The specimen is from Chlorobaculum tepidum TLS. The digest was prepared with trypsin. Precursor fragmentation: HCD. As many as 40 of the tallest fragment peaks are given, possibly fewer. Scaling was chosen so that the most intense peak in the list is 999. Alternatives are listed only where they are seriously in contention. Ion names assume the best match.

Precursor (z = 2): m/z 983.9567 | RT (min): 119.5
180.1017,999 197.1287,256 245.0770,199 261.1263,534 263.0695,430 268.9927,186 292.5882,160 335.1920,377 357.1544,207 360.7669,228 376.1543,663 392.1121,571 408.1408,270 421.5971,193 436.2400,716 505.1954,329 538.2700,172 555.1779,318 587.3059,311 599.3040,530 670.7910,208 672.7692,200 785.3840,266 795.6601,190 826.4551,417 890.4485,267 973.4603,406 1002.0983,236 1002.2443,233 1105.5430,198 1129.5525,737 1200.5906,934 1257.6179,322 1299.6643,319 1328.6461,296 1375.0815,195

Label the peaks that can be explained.
m/z 335.1920: y3
m/z 436.2400: y4
m/z 599.3040: y5
m/z 785.3840: y6
m/z 973.4603: y8
m/z 1129.5525: y10
m/z 1200.5906: y11
m/z 1299.6643: y12
m/z 261.1263: b2
m/z 376.1543: b3
m/z 505.1954: b4
m/z 197.1287: b2-CH4SO
m/z 245.0770: internal-DE
m/z 263.0695: internal-M[Oxidation]D
m/z 392.1121: internal-M[Oxidation]DE
m/z 408.1408: internal-DEY
m/z 555.1779: internal-M[Oxidation]DEY

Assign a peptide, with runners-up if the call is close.
* IM[Oxidation]DEYVAGVSTWYTTSK	very strong

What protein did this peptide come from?
Adenylylsulfate reductase, alpha subunit (apsA, Q8KE27), residues 541 to 557.

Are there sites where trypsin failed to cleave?
Zero.